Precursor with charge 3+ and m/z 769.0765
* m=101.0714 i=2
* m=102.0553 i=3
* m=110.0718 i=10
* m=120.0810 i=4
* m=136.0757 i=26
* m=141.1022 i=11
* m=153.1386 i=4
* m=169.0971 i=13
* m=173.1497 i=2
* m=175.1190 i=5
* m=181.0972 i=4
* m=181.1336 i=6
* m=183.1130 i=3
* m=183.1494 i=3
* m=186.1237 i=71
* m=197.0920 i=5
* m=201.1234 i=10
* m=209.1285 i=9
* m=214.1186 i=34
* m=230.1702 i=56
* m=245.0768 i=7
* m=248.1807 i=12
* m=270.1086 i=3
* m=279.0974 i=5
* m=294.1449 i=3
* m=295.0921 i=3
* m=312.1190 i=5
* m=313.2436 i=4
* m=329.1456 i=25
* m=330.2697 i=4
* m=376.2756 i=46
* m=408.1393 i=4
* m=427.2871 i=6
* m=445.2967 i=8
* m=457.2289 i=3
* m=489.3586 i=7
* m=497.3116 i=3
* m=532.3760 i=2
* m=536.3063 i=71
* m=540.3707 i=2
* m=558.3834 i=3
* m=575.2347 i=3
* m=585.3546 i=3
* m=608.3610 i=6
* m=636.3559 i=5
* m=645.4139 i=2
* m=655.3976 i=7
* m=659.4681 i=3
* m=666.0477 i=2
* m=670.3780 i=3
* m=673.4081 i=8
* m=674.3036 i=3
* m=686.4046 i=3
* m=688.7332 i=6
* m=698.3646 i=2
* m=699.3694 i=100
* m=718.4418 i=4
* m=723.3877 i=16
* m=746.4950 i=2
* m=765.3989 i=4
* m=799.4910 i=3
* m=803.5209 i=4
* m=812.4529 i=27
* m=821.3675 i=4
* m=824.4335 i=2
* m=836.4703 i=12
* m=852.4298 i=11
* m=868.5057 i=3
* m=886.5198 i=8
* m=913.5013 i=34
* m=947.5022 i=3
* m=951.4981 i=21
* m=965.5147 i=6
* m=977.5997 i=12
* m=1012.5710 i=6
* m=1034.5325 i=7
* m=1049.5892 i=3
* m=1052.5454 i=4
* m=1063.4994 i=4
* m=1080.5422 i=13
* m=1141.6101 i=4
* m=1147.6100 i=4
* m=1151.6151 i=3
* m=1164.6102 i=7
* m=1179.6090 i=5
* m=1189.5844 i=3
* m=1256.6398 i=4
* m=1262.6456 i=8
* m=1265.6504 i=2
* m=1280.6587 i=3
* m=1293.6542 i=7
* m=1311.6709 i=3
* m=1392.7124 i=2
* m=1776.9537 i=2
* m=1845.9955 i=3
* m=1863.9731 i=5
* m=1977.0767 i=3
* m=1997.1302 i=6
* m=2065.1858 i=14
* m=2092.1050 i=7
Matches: {"NVDLSK(+229.16)YDEVTIYC(+57.02)K(+229.16)": "high, 99%"}
Molecular formula: C97[13C]8H167N21[15N]2O32S
Calculated mass: 2304.2077 Da
Precursor error: -0.0 ppm
Intensity explained: 67%
Bond coverage: 12 of 14
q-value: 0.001
Stretches of unproven order: N1-V2, L4-S5
Annotation:
102.0553 → E immonium
136.0757 → Y immonium
183.1130 → internal LS-H2O
186.1237 → a_2
197.0920 → b_2-NH3
201.1234 → internal LS
214.1186 → b_2
230.1702 → tag ion
245.0768 → internal DE
279.0974 → internal YD
312.1190 → b_3-NH3
329.1456 → b_3
376.2756 → y_1
408.1393 → internal YDE
427.2871 → internal SK(+229.16)-H2O
445.2967 → internal SK(+229.16)
536.3063 → y_2
540.3707 → internal LSK(+229.16)-H2O
558.3834 → internal LSK(+229.16)
608.3610 → internal SK(+229.16)Y
636.3559 → internal K(+229.16)YD
673.4081 → internal DLSK(+229.16)
699.3694 → y_3
723.3877 → internal SK(+229.16)YD
765.3989 → internal K(+229.16)YDE
812.4529 → y_4
868.5057 → b_6-H2O
886.5198 → b_6
913.5013 → y_5
1012.5710 → y_6
1049.5892 → b_7
1141.6101 → y_7
1164.6102 → b_8
1256.6398 → y_8
1265.6504 → a_9
1293.6542 → b_9
1392.7124 → b_10
1776.9537 → y_10
1845.9955 → y_11-H2O
1977.0767 → y_12
2092.1050 → y_13

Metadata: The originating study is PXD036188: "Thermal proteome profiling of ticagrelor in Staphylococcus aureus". Sample origin: Staphylococcus aureus. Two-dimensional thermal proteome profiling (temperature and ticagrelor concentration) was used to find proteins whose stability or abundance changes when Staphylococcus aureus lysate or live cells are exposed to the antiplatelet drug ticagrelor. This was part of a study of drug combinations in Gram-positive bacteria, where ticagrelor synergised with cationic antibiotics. Conditions of this sample: tmt mix: ticagrelor doses and temperatures (2D thermal proteome profiling). Digestion protease: trypsin. Recorded on Q Exactive.